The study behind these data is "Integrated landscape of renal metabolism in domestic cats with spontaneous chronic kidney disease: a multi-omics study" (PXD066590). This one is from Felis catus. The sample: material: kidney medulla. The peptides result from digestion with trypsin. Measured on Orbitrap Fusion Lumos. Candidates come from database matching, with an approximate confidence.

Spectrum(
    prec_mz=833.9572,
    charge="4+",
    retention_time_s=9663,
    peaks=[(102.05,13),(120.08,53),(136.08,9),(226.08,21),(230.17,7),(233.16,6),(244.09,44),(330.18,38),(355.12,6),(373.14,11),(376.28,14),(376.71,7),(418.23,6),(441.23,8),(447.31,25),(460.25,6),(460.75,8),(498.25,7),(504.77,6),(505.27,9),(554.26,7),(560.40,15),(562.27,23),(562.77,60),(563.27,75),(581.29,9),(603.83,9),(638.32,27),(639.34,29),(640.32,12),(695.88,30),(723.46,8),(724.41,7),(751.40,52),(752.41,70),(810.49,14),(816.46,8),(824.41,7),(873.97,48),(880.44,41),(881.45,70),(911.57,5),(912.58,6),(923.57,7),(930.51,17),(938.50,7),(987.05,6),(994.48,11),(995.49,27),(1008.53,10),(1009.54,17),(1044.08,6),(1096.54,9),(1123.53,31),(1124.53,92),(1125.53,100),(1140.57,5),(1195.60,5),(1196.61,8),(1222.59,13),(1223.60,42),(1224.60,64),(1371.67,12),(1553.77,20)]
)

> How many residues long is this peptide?
It has 25 residues.

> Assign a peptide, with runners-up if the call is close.
1) [TMT6plex]-QNIQGHLGEALIQDLINYC[Carbamidomethyl]LSYIAK[TMT6plex]	confident, 99%

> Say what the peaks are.
102.05: immonium E; 136.08: immonium Y; 230.17: cleaved tag; 376.28: y1; 447.31: y2; 560.40: y3; 603.83: b9 2+; 639.34: b10 2+; 695.88: b11 2+; 723.46: y4; 810.49: y5; 816.46: b13 2+; 873.97: b14 2+; 923.57: y6; 930.51: b15 2+; 987.05: b16 2+; 1044.08: b17 2+; 1196.61: b19-H2O 2+

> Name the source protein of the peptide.
Phosphomannomutase (PMM2, A0ABI7WPV6), residues 85 to 109.

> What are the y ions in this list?
y1, y2, y3, y4, y5 and y6.